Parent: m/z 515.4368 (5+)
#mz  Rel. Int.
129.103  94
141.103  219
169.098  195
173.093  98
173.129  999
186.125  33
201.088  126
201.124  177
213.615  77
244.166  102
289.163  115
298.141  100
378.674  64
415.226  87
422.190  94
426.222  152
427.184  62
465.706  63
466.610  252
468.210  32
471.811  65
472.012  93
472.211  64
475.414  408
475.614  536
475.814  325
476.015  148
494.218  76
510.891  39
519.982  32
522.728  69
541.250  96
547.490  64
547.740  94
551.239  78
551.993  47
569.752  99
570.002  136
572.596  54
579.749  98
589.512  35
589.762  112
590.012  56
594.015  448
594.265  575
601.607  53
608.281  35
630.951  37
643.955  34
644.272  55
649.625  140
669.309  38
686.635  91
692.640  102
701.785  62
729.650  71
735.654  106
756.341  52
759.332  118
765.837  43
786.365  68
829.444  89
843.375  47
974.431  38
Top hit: SLPAEEGSSGKKDEGGGGSSSQDHGGR, confident
PTMs: none | Molecular formula: C100H161N35O45 | Calculated mass: 2572.1386 Da | Explained intensity: 56% | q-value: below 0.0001 | Protein match: G patch domain-containing protein 8 (GPATCH8, Q9UKJ3) | Protein positions: 758-784 | Taxon: Homo sapiens | Precursor neutral mass: 2572.148 Da
Fragment assignments:
- y3, 289.163
- y4, 426.222
- y4^2, 213.615
- y5, 541.250
- y6, 669.309
- y7, 756.341
- y7^2, 378.674
- y8, 843.375
- y8^2, 422.190
- y9^2, 465.706
- y10^2, 494.218
- y11^2, 522.728
- y12^2, 551.239
- y13^2, 579.749
- y14^2, 644.272
- y15^2, 701.785
- y16^2, 765.837
- y16^3, 510.891
- y18^3, 572.596
- y19^3, 601.607
- y21^3, 649.625
- y22^3, 692.640
- y23^3, 735.654
- y24^3, 759.332
- y25^5, 475.414
- b2, 201.124
- a2, 173.129
- internal PAE, 298.141
- internal PAEE, 427.184
- y25^5+i, 475.614
- y25^5+2i, 475.814
- y25^5+3i, 476.015

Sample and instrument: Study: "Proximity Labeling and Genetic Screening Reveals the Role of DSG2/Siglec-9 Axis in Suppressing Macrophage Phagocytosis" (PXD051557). The analysed material came from Homo sapiens. Recorded for this sample: strain: A375 melanoma cell line; material: cells; extract: streptavidin enrichment of biotinylated proteins. Enzyme: trypsin. How were the spectra acquired? On Q Exactive, using HCD.